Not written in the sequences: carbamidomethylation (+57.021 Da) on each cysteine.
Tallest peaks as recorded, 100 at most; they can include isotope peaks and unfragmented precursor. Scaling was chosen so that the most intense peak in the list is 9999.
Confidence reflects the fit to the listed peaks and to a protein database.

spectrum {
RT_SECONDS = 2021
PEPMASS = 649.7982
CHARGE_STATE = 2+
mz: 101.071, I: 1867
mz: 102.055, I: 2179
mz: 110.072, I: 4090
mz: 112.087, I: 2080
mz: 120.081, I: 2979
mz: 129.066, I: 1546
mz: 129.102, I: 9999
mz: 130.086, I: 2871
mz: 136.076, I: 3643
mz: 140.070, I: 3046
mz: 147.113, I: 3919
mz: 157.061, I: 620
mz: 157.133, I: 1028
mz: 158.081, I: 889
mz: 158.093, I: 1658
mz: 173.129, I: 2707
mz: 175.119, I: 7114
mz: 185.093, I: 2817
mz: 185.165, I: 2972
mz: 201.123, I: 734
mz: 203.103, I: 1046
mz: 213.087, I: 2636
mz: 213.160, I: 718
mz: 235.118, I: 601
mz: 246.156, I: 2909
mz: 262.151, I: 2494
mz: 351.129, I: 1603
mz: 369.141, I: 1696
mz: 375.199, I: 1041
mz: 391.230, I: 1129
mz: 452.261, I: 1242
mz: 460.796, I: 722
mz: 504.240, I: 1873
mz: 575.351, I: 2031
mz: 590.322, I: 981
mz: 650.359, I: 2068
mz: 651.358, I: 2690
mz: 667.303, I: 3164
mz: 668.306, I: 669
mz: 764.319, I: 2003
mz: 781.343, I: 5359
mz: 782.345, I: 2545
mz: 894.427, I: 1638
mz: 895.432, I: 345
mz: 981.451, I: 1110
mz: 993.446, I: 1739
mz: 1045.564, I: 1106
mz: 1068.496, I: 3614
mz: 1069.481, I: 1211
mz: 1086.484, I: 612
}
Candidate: ETSSLNYEEAR
Match confidence: 99%
Alternative assignments: nothing close
PTMs: none
Calculated mass: 1297.5786 Da
Precursor error: +2.5 ppm
Cleavages seen: 9 of 10
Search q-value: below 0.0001
Measured neutral mass: 1297.582 Da
What each peak is:
y1 175.119
y2 246.156
y3 375.199
y4 504.240
y5 667.303
y6 781.343
y7 894.427
y8 981.451
y9 1068.496
y1-NH3 158.093
y6-NH3 764.319
b2-H2O 213.087
a1 102.055
a2 203.103
imm R-NH3 112.087
imm Y 136.076
y5 M+1 668.306
y6 M+1 782.345
y7 M+1 895.432

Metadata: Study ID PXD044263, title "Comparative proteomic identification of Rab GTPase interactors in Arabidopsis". The sample derives from Arabidopsis thaliana. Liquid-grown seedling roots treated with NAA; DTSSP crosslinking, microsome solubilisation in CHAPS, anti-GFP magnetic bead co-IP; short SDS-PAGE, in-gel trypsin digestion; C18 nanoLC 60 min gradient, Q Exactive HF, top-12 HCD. Recorded for this sample: strain: Col-0; material: roots; treatment: naphthyl acetic acid; dose: 5 µM; time: 3 days after treatment (17 days growth); medium: 0.3x Murashige and Skoog, 1% sucrose, liquid; extract: anti-GFP co-immunoprecipitation of crosslinked microsomes. Digestion: trypsin.